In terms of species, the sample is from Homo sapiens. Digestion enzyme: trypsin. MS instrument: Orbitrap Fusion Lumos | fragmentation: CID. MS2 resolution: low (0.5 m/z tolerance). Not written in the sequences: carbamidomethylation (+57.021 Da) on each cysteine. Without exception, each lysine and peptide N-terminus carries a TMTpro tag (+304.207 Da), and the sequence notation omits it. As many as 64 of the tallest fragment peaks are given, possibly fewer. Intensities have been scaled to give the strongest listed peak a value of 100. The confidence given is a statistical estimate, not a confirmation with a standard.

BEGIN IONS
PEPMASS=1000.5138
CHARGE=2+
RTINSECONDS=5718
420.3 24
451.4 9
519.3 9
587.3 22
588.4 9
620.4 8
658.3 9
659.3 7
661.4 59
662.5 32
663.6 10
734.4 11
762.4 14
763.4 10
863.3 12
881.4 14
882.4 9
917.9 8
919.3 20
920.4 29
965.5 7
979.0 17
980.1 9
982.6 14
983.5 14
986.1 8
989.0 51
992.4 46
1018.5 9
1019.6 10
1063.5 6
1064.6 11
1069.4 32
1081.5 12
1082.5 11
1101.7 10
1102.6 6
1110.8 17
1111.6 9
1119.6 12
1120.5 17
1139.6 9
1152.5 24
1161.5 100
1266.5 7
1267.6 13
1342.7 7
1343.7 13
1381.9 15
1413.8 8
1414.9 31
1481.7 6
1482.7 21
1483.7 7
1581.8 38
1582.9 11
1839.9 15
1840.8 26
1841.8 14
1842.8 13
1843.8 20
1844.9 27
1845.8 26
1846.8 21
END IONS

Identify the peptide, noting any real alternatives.
1. DVTNFTVGGFAPMSPR (99%)

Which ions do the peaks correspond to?
  420.3 b1
  519.3 b2
  587.3 y5
  588.4 y5 iso1
  620.4 b3
  658.3 y6
  734.4 b4
  863.3 b5-H2O
  881.4 b5
  882.4 b5 iso1
  919.3 y9
  965.5 b6-NH3
  982.6 b6
  992.4 parent-NH3++
  1018.5 y10
  1063.5 b7-H2O
  1064.6 b7-NH3
  1081.5 b7
  1101.7 y11-H2O
  1119.6 y11
  1120.5 b8-H2O
  1266.5 y12
  1342.7 b10
  1413.8 b11
  1481.7 y14

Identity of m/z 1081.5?
The identity of the m/z 1081.5 peak is b7: the first 7 residues (DVTNFTV), charge 1+.

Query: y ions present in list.
y5, y6, y9, y10, y11, y12 and y14.